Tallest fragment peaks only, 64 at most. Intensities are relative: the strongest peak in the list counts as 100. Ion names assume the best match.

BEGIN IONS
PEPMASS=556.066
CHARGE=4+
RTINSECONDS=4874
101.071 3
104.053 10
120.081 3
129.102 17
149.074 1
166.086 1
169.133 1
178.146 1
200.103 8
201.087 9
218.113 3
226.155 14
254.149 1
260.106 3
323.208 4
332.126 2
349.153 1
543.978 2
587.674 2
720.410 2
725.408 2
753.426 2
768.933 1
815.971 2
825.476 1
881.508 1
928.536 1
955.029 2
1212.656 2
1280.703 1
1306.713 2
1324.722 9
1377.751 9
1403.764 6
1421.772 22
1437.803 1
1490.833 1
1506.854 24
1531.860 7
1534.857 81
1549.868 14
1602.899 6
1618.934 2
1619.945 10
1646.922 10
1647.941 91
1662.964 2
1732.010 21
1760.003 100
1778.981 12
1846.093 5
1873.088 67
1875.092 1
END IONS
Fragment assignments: 218.11 = y2 +QA, 349.15 = y3 +M, 226.16 = b2 +PK, 323.21 = b3 +P, 1549.87 = b14, 1646.92 = b15 +P, 1760.00 = b16 +L, 1873.09 = b17 +L, 200.10 = y2-H2O, 201.09 = y2-NH3, 332.13 = y3-NH3, 1531.86 = b14-H2O, 928.54 = b17-NH3++, 1618.93 = a15, 1732.01 = a16, 101.07 = imm(Q), 104.05 = imm(M)
Shortlist:
1. PKPPKPVSKMRMATPLLMQA, probability 90%
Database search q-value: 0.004
Protein's organism: Homo sapiens
Neutral mass: 2220.235 Da
Residues whose order the peaks leave open: P1-K2, P4-T14, Q19-A20

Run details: The sample was sourced from Homo sapiens. Sample details: strain: CD4.221 HLA-C*03:03 transfectant; material: B cell line cells; treatment: HIV-1 NL4-3 infection; extract: HLA class I-bound peptides (W6/32 immunoprecipitation). Data were acquired on peptides that had not been treated with a protease. Spectra were acquired on Orbitrap Fusion Lumos.